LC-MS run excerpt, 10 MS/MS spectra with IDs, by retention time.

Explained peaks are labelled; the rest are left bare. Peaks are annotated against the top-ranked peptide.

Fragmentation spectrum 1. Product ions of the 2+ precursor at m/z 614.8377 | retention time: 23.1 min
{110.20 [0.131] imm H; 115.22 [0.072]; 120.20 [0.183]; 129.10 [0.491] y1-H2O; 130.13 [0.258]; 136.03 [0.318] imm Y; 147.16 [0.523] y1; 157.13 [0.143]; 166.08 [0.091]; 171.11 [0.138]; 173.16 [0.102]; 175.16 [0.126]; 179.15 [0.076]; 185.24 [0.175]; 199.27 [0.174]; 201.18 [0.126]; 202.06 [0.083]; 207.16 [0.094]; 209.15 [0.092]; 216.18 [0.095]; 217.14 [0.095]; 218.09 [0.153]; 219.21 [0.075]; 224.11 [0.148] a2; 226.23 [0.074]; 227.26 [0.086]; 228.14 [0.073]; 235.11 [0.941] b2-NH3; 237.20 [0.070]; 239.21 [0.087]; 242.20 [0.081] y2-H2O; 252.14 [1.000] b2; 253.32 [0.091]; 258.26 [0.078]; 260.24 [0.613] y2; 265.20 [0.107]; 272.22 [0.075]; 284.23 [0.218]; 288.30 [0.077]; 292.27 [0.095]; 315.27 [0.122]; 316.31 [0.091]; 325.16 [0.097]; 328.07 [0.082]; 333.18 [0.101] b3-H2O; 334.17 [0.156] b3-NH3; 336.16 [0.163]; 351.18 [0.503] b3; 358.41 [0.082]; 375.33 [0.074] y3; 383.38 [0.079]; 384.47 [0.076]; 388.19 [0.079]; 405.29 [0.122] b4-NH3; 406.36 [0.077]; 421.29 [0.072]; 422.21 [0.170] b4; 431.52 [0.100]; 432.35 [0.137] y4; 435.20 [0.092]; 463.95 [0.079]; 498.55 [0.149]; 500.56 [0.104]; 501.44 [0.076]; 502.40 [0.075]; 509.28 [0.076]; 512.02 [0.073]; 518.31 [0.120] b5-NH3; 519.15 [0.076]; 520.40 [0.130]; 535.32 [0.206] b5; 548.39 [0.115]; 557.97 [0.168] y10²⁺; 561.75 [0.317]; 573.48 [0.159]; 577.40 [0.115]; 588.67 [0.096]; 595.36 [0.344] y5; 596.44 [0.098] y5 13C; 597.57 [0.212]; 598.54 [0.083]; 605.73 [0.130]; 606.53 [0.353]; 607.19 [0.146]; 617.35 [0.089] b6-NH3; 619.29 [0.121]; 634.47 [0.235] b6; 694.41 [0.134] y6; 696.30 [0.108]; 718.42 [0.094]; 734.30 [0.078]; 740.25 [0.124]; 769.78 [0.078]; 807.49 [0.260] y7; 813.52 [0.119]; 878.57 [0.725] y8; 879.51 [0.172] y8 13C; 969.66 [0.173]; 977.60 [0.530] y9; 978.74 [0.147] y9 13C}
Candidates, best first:
1) NHVALVYGDIK, probability 0.99
Chemical formula: C56H89N15O16; Calculated monoisotopic mass: 1227.6612 Da; Precursor mass error: -0.3 ppm; Order not fixed by the main ion series: none

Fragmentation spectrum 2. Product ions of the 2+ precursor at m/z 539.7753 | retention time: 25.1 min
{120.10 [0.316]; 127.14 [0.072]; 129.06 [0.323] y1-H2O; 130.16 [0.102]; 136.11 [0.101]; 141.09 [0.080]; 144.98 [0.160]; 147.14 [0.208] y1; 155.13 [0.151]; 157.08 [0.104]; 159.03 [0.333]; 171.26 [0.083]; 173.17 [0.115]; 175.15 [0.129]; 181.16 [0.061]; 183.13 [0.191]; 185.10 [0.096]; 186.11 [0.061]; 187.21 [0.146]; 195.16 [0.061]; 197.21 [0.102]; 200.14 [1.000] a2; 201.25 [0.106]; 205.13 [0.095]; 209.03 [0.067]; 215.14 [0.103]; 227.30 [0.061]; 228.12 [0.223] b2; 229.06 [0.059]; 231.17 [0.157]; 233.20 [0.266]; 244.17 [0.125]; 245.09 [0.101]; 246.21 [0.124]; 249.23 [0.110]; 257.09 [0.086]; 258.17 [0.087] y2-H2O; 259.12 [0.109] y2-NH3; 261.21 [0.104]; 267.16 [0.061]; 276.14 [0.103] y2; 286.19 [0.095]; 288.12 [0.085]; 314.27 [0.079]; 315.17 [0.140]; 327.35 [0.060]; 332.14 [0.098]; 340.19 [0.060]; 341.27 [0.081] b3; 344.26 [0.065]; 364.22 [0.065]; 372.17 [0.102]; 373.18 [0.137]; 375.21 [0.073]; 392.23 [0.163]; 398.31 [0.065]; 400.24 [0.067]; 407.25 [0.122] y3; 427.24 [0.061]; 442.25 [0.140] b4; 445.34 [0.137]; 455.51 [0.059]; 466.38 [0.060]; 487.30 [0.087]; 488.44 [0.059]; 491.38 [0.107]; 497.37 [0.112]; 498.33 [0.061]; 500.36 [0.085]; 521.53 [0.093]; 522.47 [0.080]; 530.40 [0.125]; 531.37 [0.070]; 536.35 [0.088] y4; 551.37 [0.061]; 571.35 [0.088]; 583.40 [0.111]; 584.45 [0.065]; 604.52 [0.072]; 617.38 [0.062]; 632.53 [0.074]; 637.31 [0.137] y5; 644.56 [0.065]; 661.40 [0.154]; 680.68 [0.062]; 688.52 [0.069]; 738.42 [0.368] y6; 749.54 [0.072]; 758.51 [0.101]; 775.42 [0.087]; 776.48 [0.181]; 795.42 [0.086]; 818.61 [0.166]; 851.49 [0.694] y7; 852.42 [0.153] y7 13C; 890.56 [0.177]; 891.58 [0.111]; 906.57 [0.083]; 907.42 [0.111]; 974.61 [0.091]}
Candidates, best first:
1) NIITTEMEK, probability 0.99
Chemical formula: C45H79N11O17S; Calculated monoisotopic mass: 1077.5376 Da; Precursor mass error: -1.4 ppm; Order not fixed by the main ion series: N1-I2

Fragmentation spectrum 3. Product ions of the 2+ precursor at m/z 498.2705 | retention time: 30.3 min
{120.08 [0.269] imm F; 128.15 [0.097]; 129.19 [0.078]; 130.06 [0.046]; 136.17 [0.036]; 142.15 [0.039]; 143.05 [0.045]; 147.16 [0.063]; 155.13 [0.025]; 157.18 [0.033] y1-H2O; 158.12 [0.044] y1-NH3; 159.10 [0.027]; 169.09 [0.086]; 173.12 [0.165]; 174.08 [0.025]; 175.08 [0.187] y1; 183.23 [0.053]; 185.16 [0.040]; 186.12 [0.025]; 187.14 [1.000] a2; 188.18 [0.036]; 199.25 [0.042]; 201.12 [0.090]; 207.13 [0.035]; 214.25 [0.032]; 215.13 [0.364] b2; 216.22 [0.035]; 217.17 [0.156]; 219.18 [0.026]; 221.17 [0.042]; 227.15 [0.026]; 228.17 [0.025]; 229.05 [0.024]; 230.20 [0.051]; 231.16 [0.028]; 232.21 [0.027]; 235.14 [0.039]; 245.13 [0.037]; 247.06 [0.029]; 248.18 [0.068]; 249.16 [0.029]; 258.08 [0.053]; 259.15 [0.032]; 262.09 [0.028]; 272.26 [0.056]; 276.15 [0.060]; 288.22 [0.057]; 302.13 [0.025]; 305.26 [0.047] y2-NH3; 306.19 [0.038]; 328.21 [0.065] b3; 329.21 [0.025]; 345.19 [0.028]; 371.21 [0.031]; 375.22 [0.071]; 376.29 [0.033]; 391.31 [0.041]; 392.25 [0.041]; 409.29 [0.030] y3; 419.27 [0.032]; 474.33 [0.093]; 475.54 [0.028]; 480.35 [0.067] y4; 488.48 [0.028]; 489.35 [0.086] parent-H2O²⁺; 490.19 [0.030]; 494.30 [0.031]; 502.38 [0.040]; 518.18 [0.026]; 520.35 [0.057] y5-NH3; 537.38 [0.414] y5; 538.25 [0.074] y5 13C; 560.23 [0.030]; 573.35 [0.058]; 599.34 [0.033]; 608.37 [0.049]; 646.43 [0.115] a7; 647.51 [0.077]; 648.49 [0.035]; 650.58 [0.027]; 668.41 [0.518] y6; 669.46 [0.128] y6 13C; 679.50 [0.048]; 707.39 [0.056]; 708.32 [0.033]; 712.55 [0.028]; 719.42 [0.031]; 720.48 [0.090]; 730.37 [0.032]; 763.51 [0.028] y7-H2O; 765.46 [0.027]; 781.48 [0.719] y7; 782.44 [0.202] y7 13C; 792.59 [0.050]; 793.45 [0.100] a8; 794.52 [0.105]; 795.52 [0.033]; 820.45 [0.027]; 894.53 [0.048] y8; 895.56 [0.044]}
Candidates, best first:
1) TIIMGASFR, probability 0.99
Chemical formula: C44H74N12O12S; Calculated monoisotopic mass: 994.5270 Da; Precursor mass error: -0.5 ppm; Order not fixed by the main ion series: S7-F8

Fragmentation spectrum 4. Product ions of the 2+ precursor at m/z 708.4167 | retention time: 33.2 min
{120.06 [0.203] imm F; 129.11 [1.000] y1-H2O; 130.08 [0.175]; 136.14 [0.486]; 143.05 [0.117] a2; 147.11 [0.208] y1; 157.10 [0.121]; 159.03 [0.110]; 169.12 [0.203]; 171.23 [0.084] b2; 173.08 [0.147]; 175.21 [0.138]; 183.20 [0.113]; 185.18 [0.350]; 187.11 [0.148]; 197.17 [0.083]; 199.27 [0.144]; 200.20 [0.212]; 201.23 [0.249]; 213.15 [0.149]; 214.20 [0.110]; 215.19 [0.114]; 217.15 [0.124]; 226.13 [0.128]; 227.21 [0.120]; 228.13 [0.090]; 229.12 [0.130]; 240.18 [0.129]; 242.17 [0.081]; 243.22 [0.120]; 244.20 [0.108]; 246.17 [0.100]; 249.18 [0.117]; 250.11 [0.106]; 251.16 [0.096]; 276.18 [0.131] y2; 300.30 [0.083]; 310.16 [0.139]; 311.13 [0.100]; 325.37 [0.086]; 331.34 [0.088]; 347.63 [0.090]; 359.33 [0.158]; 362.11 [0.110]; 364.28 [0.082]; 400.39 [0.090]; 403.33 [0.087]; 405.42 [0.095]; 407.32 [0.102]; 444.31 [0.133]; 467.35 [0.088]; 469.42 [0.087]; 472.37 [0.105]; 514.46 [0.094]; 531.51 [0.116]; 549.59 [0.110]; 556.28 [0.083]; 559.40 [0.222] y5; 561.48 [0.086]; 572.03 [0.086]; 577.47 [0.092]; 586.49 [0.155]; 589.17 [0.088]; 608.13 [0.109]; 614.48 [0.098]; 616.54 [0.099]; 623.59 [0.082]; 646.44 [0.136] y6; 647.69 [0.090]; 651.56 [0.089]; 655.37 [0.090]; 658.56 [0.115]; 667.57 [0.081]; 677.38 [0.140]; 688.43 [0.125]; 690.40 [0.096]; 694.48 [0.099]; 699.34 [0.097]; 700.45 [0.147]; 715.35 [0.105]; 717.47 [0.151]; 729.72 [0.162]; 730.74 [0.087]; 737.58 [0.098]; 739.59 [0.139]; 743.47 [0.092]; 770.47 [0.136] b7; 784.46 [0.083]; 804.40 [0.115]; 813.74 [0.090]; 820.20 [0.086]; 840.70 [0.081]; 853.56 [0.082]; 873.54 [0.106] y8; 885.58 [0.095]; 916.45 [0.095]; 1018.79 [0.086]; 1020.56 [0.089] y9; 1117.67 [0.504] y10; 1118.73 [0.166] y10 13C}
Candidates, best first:
1) VAKPFNISGLIEK, probability 0.99
Chemical formula: C66H110N16O18; Calculated monoisotopic mass: 1414.8184 Da; Precursor mass error: +0.3 ppm; Order not fixed by the main ion series: V1-A2, N6-I7, G9-I11

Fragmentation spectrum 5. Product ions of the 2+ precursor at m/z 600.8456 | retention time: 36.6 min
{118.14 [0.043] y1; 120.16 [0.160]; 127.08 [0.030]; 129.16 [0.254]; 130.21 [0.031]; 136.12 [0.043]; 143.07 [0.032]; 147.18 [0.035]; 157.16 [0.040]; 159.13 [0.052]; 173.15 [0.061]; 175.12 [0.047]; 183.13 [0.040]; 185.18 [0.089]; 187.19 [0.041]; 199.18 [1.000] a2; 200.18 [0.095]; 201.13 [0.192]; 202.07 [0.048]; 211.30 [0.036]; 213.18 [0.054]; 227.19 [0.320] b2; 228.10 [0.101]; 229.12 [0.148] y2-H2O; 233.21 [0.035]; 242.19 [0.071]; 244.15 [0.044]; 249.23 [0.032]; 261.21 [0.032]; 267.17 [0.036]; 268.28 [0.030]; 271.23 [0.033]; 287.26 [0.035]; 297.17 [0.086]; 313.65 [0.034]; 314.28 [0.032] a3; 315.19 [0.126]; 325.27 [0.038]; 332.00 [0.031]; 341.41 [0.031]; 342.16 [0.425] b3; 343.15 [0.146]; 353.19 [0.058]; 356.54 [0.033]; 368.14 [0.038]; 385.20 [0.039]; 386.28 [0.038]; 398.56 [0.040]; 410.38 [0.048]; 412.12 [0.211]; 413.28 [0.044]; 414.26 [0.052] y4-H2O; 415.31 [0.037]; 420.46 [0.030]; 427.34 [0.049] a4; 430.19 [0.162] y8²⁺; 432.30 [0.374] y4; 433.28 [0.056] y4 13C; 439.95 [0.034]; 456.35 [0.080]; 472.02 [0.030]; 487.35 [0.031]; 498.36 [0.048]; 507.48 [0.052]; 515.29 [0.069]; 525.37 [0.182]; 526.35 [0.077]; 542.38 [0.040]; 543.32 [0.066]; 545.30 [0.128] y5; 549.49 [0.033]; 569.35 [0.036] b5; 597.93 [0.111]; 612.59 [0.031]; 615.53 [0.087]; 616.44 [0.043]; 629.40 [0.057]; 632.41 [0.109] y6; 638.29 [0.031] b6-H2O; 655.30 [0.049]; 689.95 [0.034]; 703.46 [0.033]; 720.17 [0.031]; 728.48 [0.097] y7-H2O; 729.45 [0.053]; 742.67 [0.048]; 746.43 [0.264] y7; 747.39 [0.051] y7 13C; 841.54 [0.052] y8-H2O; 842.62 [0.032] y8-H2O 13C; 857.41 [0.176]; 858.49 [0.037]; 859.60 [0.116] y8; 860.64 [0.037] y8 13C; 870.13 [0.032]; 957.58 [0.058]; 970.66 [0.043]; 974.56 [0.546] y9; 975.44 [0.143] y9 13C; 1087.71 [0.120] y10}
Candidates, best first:
1) IIDINSIKGEV, probability 0.99
Chemical formula: C53H93N13O18; Calculated monoisotopic mass: 1199.6762 Da; Precursor mass error: +0.4 ppm; Order not fixed by the main ion series: K8-E10

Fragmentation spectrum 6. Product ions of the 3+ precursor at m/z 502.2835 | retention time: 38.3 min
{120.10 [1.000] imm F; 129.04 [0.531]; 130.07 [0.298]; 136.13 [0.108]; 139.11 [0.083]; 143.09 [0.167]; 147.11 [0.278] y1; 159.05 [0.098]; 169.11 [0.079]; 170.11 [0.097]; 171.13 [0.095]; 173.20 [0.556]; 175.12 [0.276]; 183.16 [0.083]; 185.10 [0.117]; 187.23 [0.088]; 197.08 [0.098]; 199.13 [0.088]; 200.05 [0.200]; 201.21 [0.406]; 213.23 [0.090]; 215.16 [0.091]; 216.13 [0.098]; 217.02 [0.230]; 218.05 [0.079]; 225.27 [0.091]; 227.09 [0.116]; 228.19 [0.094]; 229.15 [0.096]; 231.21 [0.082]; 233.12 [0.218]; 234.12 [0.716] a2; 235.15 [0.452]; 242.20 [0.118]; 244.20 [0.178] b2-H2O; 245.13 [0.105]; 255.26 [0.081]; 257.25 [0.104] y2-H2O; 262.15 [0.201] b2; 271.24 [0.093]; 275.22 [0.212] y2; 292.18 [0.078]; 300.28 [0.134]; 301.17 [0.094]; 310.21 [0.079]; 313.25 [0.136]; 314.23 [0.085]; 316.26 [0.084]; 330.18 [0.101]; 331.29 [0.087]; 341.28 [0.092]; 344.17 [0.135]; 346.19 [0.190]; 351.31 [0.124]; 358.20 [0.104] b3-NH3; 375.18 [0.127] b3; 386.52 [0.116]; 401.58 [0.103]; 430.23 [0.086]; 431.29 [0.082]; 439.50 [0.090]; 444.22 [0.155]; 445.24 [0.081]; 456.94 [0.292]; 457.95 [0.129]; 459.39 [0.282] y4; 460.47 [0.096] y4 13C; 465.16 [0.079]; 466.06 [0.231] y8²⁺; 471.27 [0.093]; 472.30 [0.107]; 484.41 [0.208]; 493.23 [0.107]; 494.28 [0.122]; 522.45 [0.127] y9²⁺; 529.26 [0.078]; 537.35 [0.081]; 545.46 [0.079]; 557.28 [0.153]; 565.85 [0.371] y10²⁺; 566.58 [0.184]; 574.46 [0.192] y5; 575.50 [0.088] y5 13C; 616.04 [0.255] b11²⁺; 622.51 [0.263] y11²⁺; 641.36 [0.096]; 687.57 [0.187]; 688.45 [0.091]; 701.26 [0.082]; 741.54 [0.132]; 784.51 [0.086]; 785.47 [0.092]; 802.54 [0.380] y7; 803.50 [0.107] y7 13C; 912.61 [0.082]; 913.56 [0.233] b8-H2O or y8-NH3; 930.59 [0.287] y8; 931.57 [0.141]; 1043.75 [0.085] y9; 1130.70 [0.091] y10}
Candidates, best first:
1) NFISLQDLDLAKK, probability 0.99
Chemical formula: C68H113N17O21; Calculated monoisotopic mass: 1503.8297 Da; Precursor mass error: -0.7 ppm; Order not fixed by the main ion series: N1-F2, D7-L8, L10-A11

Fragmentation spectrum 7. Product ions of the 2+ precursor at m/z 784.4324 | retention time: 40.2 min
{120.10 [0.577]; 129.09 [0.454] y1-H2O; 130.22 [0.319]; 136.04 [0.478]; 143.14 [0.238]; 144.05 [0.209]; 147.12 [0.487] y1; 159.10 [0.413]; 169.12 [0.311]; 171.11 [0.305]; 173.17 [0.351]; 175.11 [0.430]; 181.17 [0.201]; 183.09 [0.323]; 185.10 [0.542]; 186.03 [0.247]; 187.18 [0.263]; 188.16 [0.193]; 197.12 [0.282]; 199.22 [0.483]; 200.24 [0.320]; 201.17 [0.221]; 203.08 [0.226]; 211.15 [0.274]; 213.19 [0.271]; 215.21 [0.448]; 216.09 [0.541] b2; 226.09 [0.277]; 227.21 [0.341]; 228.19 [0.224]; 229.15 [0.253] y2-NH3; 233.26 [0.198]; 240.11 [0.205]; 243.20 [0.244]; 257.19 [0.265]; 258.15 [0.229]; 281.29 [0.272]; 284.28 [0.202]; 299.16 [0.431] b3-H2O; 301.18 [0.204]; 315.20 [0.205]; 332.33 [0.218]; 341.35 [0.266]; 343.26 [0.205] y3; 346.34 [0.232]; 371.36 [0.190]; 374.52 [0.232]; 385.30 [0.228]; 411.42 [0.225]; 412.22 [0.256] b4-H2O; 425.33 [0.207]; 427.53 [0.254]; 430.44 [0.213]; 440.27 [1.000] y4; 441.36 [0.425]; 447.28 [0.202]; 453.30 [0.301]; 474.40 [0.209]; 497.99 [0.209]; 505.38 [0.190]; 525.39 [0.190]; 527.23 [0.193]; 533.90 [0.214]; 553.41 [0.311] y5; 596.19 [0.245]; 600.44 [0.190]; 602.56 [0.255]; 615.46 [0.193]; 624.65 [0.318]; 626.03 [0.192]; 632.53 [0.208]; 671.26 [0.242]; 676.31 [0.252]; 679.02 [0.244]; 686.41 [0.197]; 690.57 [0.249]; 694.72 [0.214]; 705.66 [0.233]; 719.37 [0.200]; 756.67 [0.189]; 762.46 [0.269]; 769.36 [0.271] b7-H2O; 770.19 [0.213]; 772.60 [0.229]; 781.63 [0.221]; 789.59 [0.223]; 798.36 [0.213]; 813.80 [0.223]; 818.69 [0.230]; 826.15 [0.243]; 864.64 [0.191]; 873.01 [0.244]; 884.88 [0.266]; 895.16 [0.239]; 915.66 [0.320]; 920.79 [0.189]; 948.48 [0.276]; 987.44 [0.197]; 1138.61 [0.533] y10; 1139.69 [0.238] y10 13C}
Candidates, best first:
1) NTTIVEELDLPPVK, probability 0.99
Chemical formula: C70H118N16O24; Calculated monoisotopic mass: 1566.8505 Da; Precursor mass error: -0.2 ppm; Order not fixed by the main ion series: N1-T2, T3-I4, V5-D9, P12-V13

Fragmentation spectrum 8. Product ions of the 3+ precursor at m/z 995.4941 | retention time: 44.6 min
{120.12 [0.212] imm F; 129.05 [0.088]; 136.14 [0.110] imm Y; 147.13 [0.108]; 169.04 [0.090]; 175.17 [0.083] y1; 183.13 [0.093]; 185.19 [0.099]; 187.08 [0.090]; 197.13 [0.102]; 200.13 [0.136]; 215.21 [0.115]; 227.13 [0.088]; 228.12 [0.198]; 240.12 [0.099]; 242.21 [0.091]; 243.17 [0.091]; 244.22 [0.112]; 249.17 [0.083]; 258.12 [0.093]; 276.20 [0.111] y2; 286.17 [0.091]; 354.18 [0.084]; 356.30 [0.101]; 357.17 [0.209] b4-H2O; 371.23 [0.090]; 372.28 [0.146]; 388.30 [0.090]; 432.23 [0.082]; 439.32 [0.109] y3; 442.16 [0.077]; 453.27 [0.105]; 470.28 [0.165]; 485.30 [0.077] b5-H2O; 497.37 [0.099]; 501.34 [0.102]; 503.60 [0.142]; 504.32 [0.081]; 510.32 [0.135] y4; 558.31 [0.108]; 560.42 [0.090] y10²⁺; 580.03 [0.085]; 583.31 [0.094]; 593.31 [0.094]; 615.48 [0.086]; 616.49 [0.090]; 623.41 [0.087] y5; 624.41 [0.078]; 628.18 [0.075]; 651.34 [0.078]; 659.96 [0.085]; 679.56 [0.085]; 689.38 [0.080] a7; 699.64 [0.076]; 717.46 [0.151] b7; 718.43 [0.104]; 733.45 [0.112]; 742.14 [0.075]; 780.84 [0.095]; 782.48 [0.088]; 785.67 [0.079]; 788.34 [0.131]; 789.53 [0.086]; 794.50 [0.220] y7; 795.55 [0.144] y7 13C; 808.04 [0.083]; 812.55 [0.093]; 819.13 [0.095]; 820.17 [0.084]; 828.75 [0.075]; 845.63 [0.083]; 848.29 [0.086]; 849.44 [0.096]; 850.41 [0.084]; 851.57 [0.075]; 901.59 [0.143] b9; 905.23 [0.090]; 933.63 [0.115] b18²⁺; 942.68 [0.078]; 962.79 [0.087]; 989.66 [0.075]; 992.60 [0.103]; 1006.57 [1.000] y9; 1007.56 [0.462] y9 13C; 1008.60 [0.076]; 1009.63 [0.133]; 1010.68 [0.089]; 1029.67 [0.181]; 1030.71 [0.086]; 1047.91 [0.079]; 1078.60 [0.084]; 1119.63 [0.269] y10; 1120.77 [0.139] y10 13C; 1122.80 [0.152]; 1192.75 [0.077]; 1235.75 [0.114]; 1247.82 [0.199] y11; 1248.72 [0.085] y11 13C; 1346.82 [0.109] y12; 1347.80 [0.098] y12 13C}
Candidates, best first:
1) TDASKDVAINGSGFFQVQLPDGNIAYTR, probability 0.99
Chemical formula: C131H202N36O44; Calculated monoisotopic mass: 2983.4676 Da; Precursor mass error: -2.4 ppm; Order not fixed by the main ion series: T1-V7, A8-I9, N10-Q16, P20-D21, G22-N23

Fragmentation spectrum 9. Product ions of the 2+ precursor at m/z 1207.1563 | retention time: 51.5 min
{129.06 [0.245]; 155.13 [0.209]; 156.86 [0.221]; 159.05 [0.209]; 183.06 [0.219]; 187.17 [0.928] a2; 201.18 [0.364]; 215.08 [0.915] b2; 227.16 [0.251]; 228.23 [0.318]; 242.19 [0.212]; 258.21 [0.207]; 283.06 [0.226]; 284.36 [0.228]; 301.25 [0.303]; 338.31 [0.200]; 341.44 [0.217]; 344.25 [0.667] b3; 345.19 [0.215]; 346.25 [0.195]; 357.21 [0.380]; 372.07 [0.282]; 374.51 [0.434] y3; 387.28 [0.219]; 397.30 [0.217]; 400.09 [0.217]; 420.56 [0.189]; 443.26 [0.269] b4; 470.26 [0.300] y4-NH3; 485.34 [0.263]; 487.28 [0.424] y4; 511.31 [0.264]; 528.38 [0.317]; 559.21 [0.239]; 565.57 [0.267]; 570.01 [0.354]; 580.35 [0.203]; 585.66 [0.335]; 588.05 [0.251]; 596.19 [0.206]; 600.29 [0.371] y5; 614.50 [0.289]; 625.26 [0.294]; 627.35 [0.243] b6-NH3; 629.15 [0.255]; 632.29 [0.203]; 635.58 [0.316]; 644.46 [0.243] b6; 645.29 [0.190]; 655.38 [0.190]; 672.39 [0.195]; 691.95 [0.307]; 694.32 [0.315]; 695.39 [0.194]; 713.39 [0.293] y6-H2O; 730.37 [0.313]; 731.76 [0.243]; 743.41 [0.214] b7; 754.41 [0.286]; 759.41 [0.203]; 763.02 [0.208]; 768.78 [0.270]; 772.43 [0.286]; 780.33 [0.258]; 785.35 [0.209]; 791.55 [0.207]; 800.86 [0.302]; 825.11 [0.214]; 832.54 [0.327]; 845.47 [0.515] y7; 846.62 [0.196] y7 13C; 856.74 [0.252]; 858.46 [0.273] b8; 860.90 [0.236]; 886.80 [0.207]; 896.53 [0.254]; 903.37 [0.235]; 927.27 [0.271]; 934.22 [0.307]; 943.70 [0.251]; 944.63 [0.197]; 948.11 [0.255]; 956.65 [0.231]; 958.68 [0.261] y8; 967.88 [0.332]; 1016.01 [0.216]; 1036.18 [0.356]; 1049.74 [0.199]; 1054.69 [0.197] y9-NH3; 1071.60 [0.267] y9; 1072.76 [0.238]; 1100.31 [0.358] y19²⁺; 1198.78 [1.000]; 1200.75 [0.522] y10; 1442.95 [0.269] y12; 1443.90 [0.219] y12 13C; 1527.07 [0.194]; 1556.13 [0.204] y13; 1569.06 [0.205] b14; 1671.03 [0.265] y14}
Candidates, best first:
1) TLEVSNVDLNKELINMIIAQR, probability 0.99
Chemical formula: C104H181N29O34S; Calculated monoisotopic mass: 2412.3046 Da; Precursor mass error: -2.7 ppm; Order not fixed by the main ion series: T1-L2, S5-N6, N10-K11, N15-M16, A19-R21

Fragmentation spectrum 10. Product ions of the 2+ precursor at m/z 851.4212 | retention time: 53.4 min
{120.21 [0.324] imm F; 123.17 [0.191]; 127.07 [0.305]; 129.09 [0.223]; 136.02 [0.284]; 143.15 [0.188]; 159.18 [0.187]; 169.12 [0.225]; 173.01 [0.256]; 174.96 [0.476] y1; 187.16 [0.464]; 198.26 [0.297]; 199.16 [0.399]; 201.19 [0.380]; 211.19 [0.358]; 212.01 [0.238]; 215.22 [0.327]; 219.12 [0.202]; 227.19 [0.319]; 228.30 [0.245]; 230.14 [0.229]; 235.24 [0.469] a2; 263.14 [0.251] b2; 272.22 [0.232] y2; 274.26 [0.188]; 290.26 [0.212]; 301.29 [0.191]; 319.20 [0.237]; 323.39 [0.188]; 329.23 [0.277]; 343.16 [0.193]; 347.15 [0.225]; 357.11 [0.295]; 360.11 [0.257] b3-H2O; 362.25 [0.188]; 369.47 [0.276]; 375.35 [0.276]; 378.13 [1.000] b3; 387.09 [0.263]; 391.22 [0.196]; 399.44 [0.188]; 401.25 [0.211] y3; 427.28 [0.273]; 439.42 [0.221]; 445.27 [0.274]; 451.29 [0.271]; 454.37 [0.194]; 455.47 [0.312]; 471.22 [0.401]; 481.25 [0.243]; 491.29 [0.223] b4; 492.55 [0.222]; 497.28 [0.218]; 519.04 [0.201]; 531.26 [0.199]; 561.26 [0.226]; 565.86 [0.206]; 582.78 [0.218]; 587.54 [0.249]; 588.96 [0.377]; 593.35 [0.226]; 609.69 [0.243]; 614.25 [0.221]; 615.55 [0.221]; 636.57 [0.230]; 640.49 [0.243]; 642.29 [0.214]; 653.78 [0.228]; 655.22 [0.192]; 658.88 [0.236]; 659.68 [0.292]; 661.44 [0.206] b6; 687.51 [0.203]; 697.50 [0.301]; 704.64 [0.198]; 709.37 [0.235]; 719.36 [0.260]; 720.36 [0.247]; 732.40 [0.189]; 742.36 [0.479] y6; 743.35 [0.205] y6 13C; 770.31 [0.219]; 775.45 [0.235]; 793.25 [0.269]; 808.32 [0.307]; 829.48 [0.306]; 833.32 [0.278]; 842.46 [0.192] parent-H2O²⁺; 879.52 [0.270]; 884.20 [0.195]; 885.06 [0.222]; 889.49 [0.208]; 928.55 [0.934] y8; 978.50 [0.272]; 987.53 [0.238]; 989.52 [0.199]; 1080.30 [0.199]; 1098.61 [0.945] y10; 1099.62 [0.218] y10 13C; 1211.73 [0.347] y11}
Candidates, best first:
1) DFDLLGISVPDEEPR, probability 0.99
Chemical formula: C75H116N18O27; Calculated monoisotopic mass: 1700.8257 Da; Precursor mass error: +1.2 ppm; Order not fixed by the main ion series: D1-F2, S8-V9, P10-E12

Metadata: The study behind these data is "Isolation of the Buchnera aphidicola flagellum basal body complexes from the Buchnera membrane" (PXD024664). The sample was prepared from Buchnera aphidicola str. APS (Acyrthosiphon pisum). Tests a procedure to isolate flagellum basal body complexes from the membrane of the aphid endosymbiont Buchnera aphidicola. Samples were taken at five successive purification steps (lysate, pH 10, first spin, third spin, final pellet) and analysed by proteomics to follow the enrichment of flagellum-related proteins. Buchnera cells isolated from pea aphids, lysed (lysozyme, EDTA, Triton, DNase), pH 10, 5000g spins, 30,000g pellet in TET buffer; SDS-PAGE bands excised; C18 nanoLC-MS/MS on Orbitrap Fusion, HCD; SEQUEST/Proteome Discoverer. Experimental condition: strain: APS (symbiont of Acyrthosiphon pisum); material: Buchnera cells isolated from pea aphids; host: Acyrthosiphon pisum line LSR1, 4th instar. Protein digestion was performed with trypsin. Source instrument: Orbitrap Fusion. Fragment m/z values are accurate only to about 0.5.